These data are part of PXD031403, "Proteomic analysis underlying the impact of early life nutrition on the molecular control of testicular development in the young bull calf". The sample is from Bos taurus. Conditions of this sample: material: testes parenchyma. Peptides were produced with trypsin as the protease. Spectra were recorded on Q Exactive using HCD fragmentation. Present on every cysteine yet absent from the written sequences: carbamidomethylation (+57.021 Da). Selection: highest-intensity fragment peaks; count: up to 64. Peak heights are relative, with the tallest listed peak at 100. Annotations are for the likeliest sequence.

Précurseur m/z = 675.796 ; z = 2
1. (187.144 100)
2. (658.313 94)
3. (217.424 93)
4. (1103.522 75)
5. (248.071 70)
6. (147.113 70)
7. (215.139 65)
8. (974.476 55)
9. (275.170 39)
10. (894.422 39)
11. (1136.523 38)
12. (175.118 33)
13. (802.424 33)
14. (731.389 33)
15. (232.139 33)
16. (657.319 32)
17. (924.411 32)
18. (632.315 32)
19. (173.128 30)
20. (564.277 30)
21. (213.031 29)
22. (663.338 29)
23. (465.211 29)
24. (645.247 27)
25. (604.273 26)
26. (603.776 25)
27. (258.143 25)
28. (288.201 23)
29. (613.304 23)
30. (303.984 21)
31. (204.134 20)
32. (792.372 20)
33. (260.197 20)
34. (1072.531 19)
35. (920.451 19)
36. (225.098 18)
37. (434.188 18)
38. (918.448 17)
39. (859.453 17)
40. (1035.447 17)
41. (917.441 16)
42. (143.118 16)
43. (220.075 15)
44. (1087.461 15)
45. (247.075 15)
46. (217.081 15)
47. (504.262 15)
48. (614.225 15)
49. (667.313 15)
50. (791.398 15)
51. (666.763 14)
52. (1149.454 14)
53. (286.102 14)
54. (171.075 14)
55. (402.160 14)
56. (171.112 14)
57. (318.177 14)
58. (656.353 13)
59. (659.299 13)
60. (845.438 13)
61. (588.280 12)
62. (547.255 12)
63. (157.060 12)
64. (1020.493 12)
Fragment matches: y1 (147.113); y2 (260.197); y4 (504.262); y5 (632.315); y6 (731.389); y7 (802.424); y8 (917.441); y9 (974.476); y10 (1103.522); b2 (248.071); a2 (220.075); y8+i (918.448)
Sequence: SCEGDAVQEDLK
Match probability: 99%
Molecular formula: C53H87N15O24S
Matched intensity: 25%
Protein match: Capping protein regulator and myosin 1 linker 1 (CARMIL1, A0AAA9SUW9)
Precursor neutral mass: 1349.577 Da